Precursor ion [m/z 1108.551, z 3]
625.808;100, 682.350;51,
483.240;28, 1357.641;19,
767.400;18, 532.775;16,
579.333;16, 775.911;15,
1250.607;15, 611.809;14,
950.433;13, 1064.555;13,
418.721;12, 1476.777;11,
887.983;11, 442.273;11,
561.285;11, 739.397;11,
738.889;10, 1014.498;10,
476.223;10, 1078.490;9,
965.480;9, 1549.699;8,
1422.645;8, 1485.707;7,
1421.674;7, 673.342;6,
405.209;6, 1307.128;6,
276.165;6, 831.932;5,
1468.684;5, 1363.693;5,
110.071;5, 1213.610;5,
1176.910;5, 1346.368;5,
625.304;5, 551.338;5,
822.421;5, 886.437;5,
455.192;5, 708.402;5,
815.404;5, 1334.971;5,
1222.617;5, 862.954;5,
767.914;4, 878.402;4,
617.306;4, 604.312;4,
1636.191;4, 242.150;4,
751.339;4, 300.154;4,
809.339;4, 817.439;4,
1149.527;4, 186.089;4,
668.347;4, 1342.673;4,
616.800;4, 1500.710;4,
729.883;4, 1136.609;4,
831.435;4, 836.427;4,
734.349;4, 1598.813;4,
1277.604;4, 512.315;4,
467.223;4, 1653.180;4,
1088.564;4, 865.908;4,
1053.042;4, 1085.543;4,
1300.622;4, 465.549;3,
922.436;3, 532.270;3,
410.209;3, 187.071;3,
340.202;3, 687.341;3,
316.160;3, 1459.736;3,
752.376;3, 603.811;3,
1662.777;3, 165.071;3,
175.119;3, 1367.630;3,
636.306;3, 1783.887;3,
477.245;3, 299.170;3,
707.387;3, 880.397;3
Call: [TMTpro]-HHQEEVGELLGQIQGSGAAQAQM[Oxidation]QAETR (99%)
Elemental formula: C131[13C]7H224N42[15N]2O49S
Monoisotopic mass: 3322.6285 Da
Bond coverage: 22 of 27
Organism: Homo sapiens
Precursor neutral mass: 3322.631 Da
Stretches of unproven order: Q14-S16, G17-A18, A21-Q22, Q24-A25
Labelled peaks: {"imm(H)": 110.071, "y1+": 175.119, "internal GE": 187.071, "internal QI": 242.150, "y2+": 276.165, "internal LGQ": 299.170, "internal GEL": 300.154, "y3+": 405.209, "b4-NH3++": 410.209, "b4++": 418.721, "b1+": 442.273, "b5++": 483.240, "b6++": 532.775, "a2+": 551.338, "b7++": 561.285, "b2+": 579.333, "y5+": 604.312, "b8-H2O++": 616.800, "b8-H2O++ M+1": 617.306, "b8++": 625.808, "b9-H2O++": 673.342, "b9++": 682.350, "y6-CH4SO+": 687.341, "b3+": 707.387, "b10-H2O++": 729.883, "b10++": 738.889, "b10++ M+1": 739.397, "y6+": 751.339, "b11++": 767.400, "y7-CH4SO+": 815.404, "b12-H2O++": 822.421, "b12++": 831.435, "b12++ M+1": 831.932, "b4+": 836.427, "y8-CH4SO+": 886.437, "b13++": 887.983, "y8+": 950.433, "b5+": 965.480, "y9-CH4SO+": 1014.498, "b6+": 1064.555, "y9+": 1078.490, "y10+": 1149.527, "a8+": 1222.617, "b8+": 1250.607, "y12+": 1277.604, "y25-NH3++": 1300.622, "y14-CH4SO+": 1357.641, "b9+": 1363.693, "b10-NH3+": 1459.736, "b10+": 1476.777, "y15-CH4SO+": 1485.707, "y15+": 1549.699, "y16+": 1662.777}

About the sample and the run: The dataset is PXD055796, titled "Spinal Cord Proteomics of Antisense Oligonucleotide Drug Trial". Taxonomy: Homo sapiens. Sample details: run type: fraction series; material: spinal cord tissue; extract: high-pH reversed-phase peptide fraction; fraction: 60. The proteins underwent trypsin digestion. Instrument: Orbitrap Astral (fragmentation by HCD).